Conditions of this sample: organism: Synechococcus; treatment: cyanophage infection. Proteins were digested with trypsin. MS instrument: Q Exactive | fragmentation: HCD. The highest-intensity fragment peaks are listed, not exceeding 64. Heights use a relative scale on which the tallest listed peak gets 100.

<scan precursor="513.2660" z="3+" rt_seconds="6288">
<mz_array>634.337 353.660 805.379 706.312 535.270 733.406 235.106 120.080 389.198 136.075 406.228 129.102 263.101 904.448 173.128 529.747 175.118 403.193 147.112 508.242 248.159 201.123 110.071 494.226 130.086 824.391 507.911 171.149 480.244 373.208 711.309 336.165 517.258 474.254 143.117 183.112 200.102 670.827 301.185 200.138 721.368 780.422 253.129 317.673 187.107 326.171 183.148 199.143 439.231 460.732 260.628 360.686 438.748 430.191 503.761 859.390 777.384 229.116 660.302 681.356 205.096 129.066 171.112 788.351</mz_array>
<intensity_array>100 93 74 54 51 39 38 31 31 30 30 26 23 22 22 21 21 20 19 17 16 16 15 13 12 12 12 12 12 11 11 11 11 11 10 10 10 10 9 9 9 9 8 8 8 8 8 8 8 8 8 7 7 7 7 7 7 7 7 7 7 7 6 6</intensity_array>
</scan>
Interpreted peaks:
110.071: imm(H)
129.066: GA internal
129.102: y1-H2O
130.086: y1-NH3
147.112: y1
171.149: VV-CO internal
183.148: a2
199.143: VV internal
201.123: ID-CO internal
229.116: ID internal
248.159: y2
260.628: b5++
301.185: y3-H2O
317.673: y6++
326.171: b3
353.660: b7++
389.198: y4-NH3
403.193: b8++
406.228: y4
474.254: y9++
517.258: y5-H2O
535.270: y5
634.337: y6
706.312: b7
733.406: y7
777.384: a8
805.379: b8
904.448: b9
Best match: PIDHGADVVVESATK (very high)
PTMs: none
Calculated monoisotopic mass: 1536.7784 Da